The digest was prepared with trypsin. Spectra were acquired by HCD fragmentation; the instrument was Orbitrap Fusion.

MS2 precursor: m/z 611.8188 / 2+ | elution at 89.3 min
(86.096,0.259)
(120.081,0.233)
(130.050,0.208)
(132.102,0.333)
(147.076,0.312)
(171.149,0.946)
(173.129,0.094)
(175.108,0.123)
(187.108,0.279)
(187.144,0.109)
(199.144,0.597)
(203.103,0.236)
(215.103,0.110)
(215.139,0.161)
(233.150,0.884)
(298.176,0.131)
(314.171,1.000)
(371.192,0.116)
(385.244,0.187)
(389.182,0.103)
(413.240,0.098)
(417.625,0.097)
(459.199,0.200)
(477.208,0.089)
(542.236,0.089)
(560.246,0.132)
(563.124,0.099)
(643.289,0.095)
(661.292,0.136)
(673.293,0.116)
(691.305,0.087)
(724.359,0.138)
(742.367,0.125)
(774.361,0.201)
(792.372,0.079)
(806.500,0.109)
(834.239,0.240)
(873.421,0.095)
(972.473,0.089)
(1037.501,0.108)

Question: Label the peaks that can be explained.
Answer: 86.096 = L/I immonium; 120.081 = F immonium; 132.102 = y1; 171.149 = a2; 175.108 = internal TT-CO; 187.108 = internal VD-CO; 199.144 = b2; 203.103 = internal TT; 215.103 = internal VD; 215.139 = y2-H2O; 233.150 = y2; 314.171 = b3; 371.192 = internal VDVG; 385.244 = a4; 413.240 = b4; 724.359 = b9-H2O; 742.367 = b9; 972.473 = b11-H2O

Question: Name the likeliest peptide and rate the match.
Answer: VVDVGGGTGFTTL
Estimated confidence: 99%

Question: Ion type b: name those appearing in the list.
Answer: b2, b3, b4 and b9.

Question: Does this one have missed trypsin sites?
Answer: Count: 0.

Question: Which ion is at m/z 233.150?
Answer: m/z 233.150 is assigned as y2, that is, the last 2 residues (TL), charge 1+.

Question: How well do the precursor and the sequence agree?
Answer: The calculated m/z equals 611.8193; accordingly, the error equals -0.9 ppm.